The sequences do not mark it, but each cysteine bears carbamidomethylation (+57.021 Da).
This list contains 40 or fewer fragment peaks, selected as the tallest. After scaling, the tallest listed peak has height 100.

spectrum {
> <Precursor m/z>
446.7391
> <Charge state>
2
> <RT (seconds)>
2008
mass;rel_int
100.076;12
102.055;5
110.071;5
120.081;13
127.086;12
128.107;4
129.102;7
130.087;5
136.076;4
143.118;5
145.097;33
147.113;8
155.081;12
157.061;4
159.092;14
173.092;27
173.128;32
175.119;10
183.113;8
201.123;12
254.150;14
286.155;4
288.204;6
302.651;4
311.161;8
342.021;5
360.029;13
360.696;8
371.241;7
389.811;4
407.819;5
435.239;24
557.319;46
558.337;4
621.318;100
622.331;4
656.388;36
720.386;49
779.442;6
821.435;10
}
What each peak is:
145.097  a2
155.081  b2-H2O
159.092  imm W
173.092  b2
173.128  internal TV-CO
175.119  y1
183.113  internal TV-H2O
201.123  internal TV
254.150  b3-H2O
286.155  internal VW
288.204  y2
302.651  y4-NH3++
311.161  y4++
360.696  y5++
371.241  y3-CH4SO
435.239  y3
557.319  y4-CH4SO
621.318  y4
656.388  y5-CH4SO
720.386  y5
821.435  y6
Shortlist:
1. ATVWM(+15.99)LR	99%
Modifications: oxidation on M5
Elemental formula: C40H65N11O10S
Monoisotopic mass: 891.4637 Da
Precursor mass error: -0.0 ppm
Explained intensity: 79%
Backbone bonds with an ion: 6 of 6
Neutral mass: 891.464 Da
Stretches of unproven order: none

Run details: Species: Homo sapiens. Proteins were proteolysed with trypsin. Fragmentation | HCD.